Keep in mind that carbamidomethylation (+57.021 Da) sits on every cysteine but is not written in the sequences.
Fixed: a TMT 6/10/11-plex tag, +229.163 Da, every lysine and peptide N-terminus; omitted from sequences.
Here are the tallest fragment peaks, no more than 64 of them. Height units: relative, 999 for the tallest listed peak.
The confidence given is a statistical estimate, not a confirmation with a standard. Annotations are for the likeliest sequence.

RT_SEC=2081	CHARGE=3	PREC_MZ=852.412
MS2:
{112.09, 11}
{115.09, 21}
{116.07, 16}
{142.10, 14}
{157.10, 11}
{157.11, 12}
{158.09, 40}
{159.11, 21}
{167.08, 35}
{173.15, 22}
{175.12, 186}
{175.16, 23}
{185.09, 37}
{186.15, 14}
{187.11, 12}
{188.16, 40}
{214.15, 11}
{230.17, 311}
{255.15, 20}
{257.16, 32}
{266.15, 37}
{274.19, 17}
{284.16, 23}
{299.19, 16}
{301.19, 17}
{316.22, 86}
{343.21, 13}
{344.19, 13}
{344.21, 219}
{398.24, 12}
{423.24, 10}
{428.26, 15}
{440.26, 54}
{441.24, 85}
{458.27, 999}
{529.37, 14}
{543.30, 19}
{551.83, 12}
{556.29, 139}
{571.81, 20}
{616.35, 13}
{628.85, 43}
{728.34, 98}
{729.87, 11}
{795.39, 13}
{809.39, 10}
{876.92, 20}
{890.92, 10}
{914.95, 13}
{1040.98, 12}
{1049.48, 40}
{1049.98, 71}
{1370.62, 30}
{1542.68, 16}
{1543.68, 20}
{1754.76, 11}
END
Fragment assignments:
175.12  y1
274.19  y2
458.27  y4
344.21  b1
556.29  b3
728.34  b5
543.30  b6(2+)
571.81  b7(2+)
809.39  b10(2+)
890.92  b11(2+)
1049.48  b14(2+)
157.11  y1-H2O
158.09  y1-NH3
257.16  y2-NH3
343.21  y3-H2O
344.19  y3-NH3
440.26  y4-H2O
441.24  y4-NH3
1040.98  b14-NH3(2+)
316.22  a1
157.10  internal-PS-CO
159.11  internal-SV-CO
167.08  internal-PS-H2O
185.09  internal-PS
187.11  internal-SV
266.15  internal-PSV-H2O
284.16  internal-PSV
112.09  R-NH3 immonium
230.17  whole tag
1049.98  b14(2+) 13C
Potential peptides:
#1 NPDGDKGPW[+31.9898]CYTTDPSVR, probability 0.85
Mods: dioxidation on W9
Formula: C104[13C]8H169N27[15N]2O37S
Intensity explained: 85%
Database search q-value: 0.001
Source protein: Plasminogen (Plg, P20918)
Order taken from the database: P2-D3, G4-D5, P8-C10, T12-D14, P15-S16

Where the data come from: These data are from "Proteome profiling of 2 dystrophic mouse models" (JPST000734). Organism of origin: Mus musculus. Enzyme used for proteolysis: trypsin. Data were collected with HCD fragmentation on Q Exactive.